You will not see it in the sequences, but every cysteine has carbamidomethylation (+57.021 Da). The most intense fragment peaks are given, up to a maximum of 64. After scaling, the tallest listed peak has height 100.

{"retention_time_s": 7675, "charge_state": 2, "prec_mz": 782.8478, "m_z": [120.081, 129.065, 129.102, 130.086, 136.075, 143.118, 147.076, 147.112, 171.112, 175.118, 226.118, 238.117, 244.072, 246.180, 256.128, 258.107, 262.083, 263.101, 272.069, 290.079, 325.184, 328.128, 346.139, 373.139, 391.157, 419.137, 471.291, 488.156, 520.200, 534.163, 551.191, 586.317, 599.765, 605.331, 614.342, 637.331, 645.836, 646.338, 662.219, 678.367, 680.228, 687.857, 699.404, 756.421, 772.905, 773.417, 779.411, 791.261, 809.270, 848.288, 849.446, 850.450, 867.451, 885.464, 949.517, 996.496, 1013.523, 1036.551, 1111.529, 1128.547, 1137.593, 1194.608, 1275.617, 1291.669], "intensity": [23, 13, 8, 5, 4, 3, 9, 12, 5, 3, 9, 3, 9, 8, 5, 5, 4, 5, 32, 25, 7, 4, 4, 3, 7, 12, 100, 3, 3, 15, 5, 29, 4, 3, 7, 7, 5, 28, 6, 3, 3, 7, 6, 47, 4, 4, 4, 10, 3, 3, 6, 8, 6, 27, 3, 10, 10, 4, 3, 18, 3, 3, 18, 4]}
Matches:
  ECFDQEGIDPQVK | 99%
Mods: only the fixed ones; Elemental formula: C66H101N17O25S; Monoisotopic mass: 1563.6875 Da; Error: -4.1 ppm; Backbone bonds with an ion: 10 of 12; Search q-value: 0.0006; Precursor neutral mass: 1563.681 Da; Order not fixed by the main ion series: E1-C2, P10-Q11
Annotation:
Imm-F	120.081
y1-H2O	129.102
y1-NH3	130.086
internal GI-CO	143.118
y1	147.112
internal GI	171.112
internal PQ	226.118
y2	246.180
internal QE	258.107
a2	262.083
internal FD	263.101
b2-H2O	272.069
b2	290.079
internal PQV	325.184
internal FDQ	391.157
b3-H2O	419.137
y4	471.291
internal FDQE	520.200
b4-H2O	534.163
internal CFDQ	551.191
y5	586.317
b5-H2O	662.219
b5	680.228
y6	699.404
y7	756.421
b6-H2O	791.261
b6	809.270
b7-H2O	848.288
y8-H2O	867.451
y8	885.464
y9-NH3	996.496
y9	1013.523
y10-NH3	1111.529
y10	1128.547
y11	1275.617

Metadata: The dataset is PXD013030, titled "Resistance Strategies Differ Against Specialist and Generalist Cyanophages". The digesting enzyme was trypsin. Measured on Q Exactive (HCD).